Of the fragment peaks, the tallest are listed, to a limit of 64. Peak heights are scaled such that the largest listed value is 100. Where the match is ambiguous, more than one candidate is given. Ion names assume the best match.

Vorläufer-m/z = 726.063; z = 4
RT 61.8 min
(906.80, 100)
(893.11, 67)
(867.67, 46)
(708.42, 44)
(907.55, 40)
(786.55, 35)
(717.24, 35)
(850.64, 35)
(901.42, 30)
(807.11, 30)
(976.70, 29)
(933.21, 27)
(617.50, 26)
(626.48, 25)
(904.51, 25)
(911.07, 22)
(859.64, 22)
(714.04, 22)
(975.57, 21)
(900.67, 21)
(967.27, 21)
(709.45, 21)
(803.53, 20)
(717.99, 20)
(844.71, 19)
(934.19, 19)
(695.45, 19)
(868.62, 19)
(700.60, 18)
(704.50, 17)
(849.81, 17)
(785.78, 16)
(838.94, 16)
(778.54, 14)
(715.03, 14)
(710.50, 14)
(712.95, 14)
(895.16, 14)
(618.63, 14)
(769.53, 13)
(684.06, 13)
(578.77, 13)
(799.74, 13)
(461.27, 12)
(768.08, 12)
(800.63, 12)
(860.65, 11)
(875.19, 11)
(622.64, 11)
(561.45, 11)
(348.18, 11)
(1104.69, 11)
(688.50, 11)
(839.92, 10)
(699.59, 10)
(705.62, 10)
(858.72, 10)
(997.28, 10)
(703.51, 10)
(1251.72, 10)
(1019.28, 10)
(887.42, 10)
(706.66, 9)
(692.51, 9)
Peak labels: y23^3+ (906.80), y14^2+ (867.67), b13^2+ (717.24), y16^2+ (976.70), b8 (803.53), y13^2+ (785.78), y9^2+ (561.45)
Match: AIGENFGNFSMYTSM[+15.9949]NQLDNHDHSR [70%]; alternatively AIGENFGNFSM[+15.9949]YTSMNQLDNHDHSR [25%]
These differ only in where the modification sits.
Precursor neutral mass: 2900.223 Da

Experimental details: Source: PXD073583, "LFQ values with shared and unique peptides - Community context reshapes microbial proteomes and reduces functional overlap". The sample: medium: YCFA medium. Proteolysis was carried out with trypsin. Fragmentation technique: CID. Expect fragment mass errors of up to 0.5 m/z.